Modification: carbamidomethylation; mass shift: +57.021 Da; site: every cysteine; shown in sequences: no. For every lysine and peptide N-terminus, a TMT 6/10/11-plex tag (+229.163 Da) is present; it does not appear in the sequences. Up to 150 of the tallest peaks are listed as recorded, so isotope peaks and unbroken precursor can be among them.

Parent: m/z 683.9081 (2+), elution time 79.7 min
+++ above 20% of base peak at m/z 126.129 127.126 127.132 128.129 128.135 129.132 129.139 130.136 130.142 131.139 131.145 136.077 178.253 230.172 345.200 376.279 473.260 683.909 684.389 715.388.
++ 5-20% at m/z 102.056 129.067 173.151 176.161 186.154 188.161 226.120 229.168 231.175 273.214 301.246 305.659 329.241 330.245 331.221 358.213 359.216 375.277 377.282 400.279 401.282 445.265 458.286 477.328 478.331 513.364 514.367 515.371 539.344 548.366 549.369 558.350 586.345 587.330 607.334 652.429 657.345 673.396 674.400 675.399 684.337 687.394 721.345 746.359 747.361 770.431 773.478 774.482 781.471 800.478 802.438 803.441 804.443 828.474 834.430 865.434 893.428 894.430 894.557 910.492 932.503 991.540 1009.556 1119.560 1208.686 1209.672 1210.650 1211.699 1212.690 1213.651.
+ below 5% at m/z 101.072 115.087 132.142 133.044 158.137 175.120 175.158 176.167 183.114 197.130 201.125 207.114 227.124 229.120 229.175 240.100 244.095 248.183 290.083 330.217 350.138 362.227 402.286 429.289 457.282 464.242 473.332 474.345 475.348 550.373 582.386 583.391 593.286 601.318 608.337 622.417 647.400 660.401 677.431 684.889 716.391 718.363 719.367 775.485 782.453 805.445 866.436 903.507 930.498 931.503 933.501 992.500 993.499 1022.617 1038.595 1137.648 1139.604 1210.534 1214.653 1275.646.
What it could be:
#1 DQIEIYK | 99%
Modifications: only the fixed ones
Chemical formula: C57[13C]8H105N11[15N]2O18
Calculated monoisotopic mass: 1365.7910 Da
Cleavages seen: 6 of 6
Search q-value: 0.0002
Protein: Prokaryotic membrane lipoprotein lipid attachment site profile (Dhaf_3567, B8FQC4)
Taxon: Desulfitobacterium hafniense
Order not fixed by the main ion series: none
Assignments: immonium Q (101.072), immonium E (102.056), reporter (126.129), reporter (127.126), reporter (127.132), reporter (128.129), reporter (128.135), reporter (129.132), reporter (129.139), reporter (130.136), reporter (130.142), reporter (131.139), reporter (131.145), reporter isotope (132.142), immonium Y (136.077), cleaved tag (230.172), cleaved tag isotope (231.175), b(1) (345.200), y(1) (376.279), y(1) isotope (377.282), a(2) (445.265), b(2) (473.260), y(2) (539.344), a(3) (558.350), b(3) (586.345), y(3) (652.429), precursor-NH3++ (675.399), precursor++ (683.909), a(4) (687.394), b(4) (715.388), b(4) isotope (716.391), y(4) (781.471), a(5) (800.478), b(5) (828.474), y(5) (894.557), b(6) (991.540), y(6) (1022.617)
Likely co-fragmented peptide: EVECFVK/2 at m/z 684.89, with b(2) (458.286), y(2) (475.348), b(3) (587.330), y(3) (622.417), b(4) (747.361), y(4) (782.453), b(5) (894.430), b(6) (993.499)

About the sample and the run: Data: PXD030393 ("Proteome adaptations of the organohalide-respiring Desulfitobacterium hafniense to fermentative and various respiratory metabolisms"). Organism(s): Desulfitobacterium hafniense DCB-2. The protease here was trypsin. MS2 spectra: HCD, acquired on Orbitrap Fusion Lumos.